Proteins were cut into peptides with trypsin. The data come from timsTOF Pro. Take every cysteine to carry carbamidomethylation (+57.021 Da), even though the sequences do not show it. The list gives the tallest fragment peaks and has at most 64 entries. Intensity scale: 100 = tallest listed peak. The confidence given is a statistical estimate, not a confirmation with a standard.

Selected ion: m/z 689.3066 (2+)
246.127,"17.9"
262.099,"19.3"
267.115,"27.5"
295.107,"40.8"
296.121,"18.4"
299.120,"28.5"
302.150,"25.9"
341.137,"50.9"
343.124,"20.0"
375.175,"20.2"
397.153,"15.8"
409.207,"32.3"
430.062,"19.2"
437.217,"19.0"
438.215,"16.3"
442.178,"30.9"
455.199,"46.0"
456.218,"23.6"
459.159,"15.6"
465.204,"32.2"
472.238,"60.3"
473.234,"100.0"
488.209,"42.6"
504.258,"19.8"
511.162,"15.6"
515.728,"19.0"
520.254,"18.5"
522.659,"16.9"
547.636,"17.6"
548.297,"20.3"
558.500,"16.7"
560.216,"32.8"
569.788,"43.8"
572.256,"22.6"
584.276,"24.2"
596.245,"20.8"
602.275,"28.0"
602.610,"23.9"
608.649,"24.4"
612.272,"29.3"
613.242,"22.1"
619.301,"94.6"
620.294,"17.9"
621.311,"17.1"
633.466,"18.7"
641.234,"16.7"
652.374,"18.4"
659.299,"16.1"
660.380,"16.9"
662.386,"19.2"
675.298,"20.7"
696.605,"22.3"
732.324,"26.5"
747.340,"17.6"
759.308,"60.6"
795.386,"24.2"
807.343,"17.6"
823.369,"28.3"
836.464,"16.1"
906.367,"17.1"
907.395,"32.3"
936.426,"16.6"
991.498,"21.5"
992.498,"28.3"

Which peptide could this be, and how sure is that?
MYFPGYFPNEL
Conf.: firm
Competing matches: n/a

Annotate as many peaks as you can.
y5	619.301
b6	759.308
y4	472.238
int FPNE	488.209
b2	295.107
int YFPG	465.204
b3	442.178
y5-NH3	602.275
a2	267.115
b5	596.245
b7	906.367
y8	936.426

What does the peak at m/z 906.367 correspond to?
Ion b7 is the peak at m/z 906.367: the first 7 residues (MYFPGYF), charge 1+.